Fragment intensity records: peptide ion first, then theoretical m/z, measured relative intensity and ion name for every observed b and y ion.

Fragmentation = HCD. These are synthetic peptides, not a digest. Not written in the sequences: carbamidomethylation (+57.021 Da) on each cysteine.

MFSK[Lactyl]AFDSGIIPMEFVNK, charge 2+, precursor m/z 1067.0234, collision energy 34
- 147.113:14% = y1
- 261.156:29% = y2
- 279.116:17% = b2
- 360.224:13% = y3
- 507.293:12% = y4
- 636.335:13% = y5
- 864.428:100% = y7
- 977.512:15% = y8

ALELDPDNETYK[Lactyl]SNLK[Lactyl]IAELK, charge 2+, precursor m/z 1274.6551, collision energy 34
- 147.113:35% = y1
- 185.128:100% = b2
- 260.197:35% = y2
- 314.171:71% = b3
- 460.277:80% = y4
- 573.361:39% = y5
- 773.477:30% = y6
- 886.561:14% = y7
- 1000.604:36% = y8
- 1087.636:94% = y9
- 1287.752:49% = y10
- 1450.815:36% = y11
- 1551.863:47% = y12

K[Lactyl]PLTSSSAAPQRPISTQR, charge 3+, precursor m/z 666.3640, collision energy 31
- 175.119:35% = y1
- 298.176:37% = b2
- 411.260:45% = b3
- 429.251:1% = y7^2+
- 491.257:3% = y4
- 541.807:7% = y9^2+
- 570.798:1% = b11^2+
- 577.325:2% = y10^2+
- 612.844:3% = y11^2+
- 656.360:18% = y12^2+
- 699.876:21% = y13^2+
- 701.394:3% = y6
- 743.392:67% = y14^2+
- 753.917:1% = b14^2+
- 793.916:100% = y15^2+
- 844.441:1% = b8
- 850.458:89% = y16^2+
- 898.984:82% = y17^2+
- 915.478:1% = b9
- 1699.909:2% = y16

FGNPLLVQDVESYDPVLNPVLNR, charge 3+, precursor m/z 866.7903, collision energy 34
- 175.119:18% = y1
- 205.097:4% = b2
- 289.162:8% = y2
- 299.687:6% = y5^2+
- 319.140:10% = b3
- 402.246:11% = y3
- 416.193:4% = b4
- 501.314:4% = y4
- 511.311:10% = y9^2+
- 529.277:10% = b5
- 598.367:76% = y5
- 642.361:20% = b6
- 712.410:63% = y6
- 741.429:16% = b7
- 825.494:58% = y7
- 869.488:5% = b8
- 924.562:11% = y8
- 984.515:5% = b9
- 1021.615:100% = y9
- 1083.583:4% = b10
- 1136.642:20% = y10
- 1212.626:3% = b11
- 1299.706:7% = y11
- 1386.738:8% = y12
- 1515.780:4% = y13
- 1577.748:5% = b14

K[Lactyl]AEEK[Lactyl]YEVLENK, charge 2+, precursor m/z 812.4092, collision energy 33
- 147.113:42% = y1
- 261.156:100% = y2
- 272.160:81% = b2
- 390.198:29% = y3
- 401.203:78% = b3
- 503.282:79% = y4
- 530.246:29% = b4
- 602.351:36% = y5
- 712.351:10% = y11^2+
- 731.393:28% = y6
- 893.425:12% = b6
- 894.457:37% = y7
- 1094.573:19% = y8

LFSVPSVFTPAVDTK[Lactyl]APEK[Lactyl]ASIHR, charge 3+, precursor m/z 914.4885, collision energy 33
- 175.119:19% = y1
- 261.160:59% = b2
- 312.178:14% = y2
- 348.192:50% = b3
- 425.262:6% = y3
- 505.275:19% = y8^2+
- 512.294:11% = y4
- 583.331:13% = y5
- 691.375:4% = y11^2+
- 783.447:11% = y6
- 882.468:32% = y15^2+
- 912.490:5% = y7
- 932.992:10% = y16^2+
- 1006.526:5% = y17^2+
- 1009.543:100% = y8
- 1080.580:52% = y9
- 1148.103:20% = y20^2+
- 1215.644:5% = b22^2+
- 1280.696:19% = y10
- 1381.743:27% = y11
- 1496.770:32% = y12
- 1595.839:12% = y13
- 1666.876:5% = y14
- 1763.929:56% = y15
- 1864.976:7% = y16

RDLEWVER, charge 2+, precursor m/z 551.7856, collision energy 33
- 175.119:100% = y1
- 272.135:7% = b2
- 304.162:6% = y2
- 400.208:14% = b6^2+
- 403.230:4% = y3
- 589.309:12% = y4
- 700.341:16% = b5
- 718.352:4% = y5
- 799.410:14% = b6
- 831.436:15% = y6
- 928.452:21% = b7
- 946.463:17% = y7

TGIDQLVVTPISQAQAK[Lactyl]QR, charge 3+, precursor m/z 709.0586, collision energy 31
- 159.076:63% = b2
- 175.119:53% = y1
- 272.160:29% = b3
- 303.178:27% = y2
- 494.762:21% = y8^2+
- 503.294:41% = y3
- 515.246:7% = b5
- 551.304:2% = y9^2+
- 574.331:89% = y4
- 599.831:100% = y10^2+
- 628.330:34% = b6
- 702.389:54% = y5
- 727.398:42% = b7
- 773.426:94% = y6
- 826.467:8% = b8
- 927.508:24% = y16^2+
- 927.515:24% = b9
- 988.517:98% = y8
- 1101.601:5% = y9
- 1137.651:5% = b11
- 1198.654:19% = y10
- 1299.702:6% = y11

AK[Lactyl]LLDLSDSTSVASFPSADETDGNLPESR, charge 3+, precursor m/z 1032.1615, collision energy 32
- 175.119:50% = y1
- 262.151:28% = y2
- 272.160:54% = b2
- 358.190:1% = y6^2+
- 385.245:43% = b3
- 407.239:3% = b7^2+
- 488.246:100% = y4
- 498.329:5% = b4
- 508.269:9% = b9^2+
- 559.260:5% = y10^2+
- 601.330:21% = y5
- 613.356:23% = b5
- 652.292:4% = y12^2+
- 687.362:8% = b13^2+
- 715.373:1% = y6
- 726.440:11% = b6
- 730.878:6% = b14^2+
- 744.334:97% = y14^2+
- 772.395:24% = y7
- 817.868:11% = y15^2+
- 852.938:2% = b16^2+
- 861.384:11% = y16^2+
- 887.422:30% = y8
- 928.499:13% = b8
- 988.469:33% = y9
- 1015.531:48% = b9
- 1116.578:10% = b10
- 1117.512:8% = y10
- 1203.610:1% = b11
- 1232.539:14% = y11
- 1303.576:10% = y12
- 1390.608:10% = y13
- 1412.162:2% = y27^2+
- 1460.748:9% = b14
- 1487.661:83% = y14
- 1607.816:2% = b15
- 1634.729:2% = y15
- 1792.798:11% = y17

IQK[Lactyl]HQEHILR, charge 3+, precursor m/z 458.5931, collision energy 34
- 175.119:59% = y1
- 242.150:13% = b2
- 269.677:12% = y4^2+
- 288.203:37% = y2
- 334.198:2% = y5^2+
- 398.227:7% = y6^2+
- 401.287:42% = y3
- 442.266:8% = b3
- 466.757:90% = y7^2+
- 487.246:2% = b7^2+
- 538.346:59% = y4
- 566.815:55% = y8^2+
- 579.325:3% = b4
- 630.844:6% = y9^2+
- 667.389:51% = y5
- 795.447:100% = y6
- 932.506:55% = y7

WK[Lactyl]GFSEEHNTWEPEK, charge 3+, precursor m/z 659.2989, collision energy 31
- 147.113:42% = y1
- 276.155:7% = y2
- 373.208:100% = y3
- 387.203:31% = b2
- 444.224:7% = b3
- 452.214:2% = y7^2+
- 502.251:13% = y4
- 520.743:10% = y8^2+
- 537.238:2% = b8^2+
- 585.265:5% = y9^2+
- 591.293:2% = b4
- 594.259:2% = b9^2+
- 644.783:1% = b10^2+
- 649.786:2% = y10^2+
- 678.325:2% = b5
- 688.330:6% = y5
- 693.302:17% = y11^2+
- 766.836:8% = y12^2+
- 789.378:15% = y6
- 795.347:57% = y13^2+
- 802.344:8% = b12^2+
- 807.367:2% = b6
- 895.405:19% = y14^2+
- 903.421:13% = y7
- 936.410:3% = b7
- 1040.480:6% = y8
- 1169.522:5% = y9
- 1288.559:4% = b10
- 1298.565:1% = y10
- 1385.597:4% = y11
- 1474.639:1% = b11
- 1603.681:1% = b12

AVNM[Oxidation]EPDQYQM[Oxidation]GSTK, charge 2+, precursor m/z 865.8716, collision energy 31
- 147.113:9% = y1
- 171.113:15% = b2
- 248.160:10% = y2
- 285.156:27% = b3
- 335.193:1% = y3
- 392.214:21% = y4
- 432.191:19% = b4
- 539.249:22% = y5
- 561.234:14% = b5
- 585.758:20% = y10^2+
- 650.280:6% = y11^2+
- 667.308:11% = y6
- 723.797:3% = y12^2+
- 780.819:1% = y13^2+
- 830.353:16% = y14^2+
- 830.371:16% = y7
- 901.372:1% = b8
- 958.430:13% = y8
- 1064.435:1% = b9
- 1073.457:7% = y9
- 1170.510:100% = y10
- 1299.552:12% = y11
- 1446.588:1% = y12
- 1560.630:1% = y13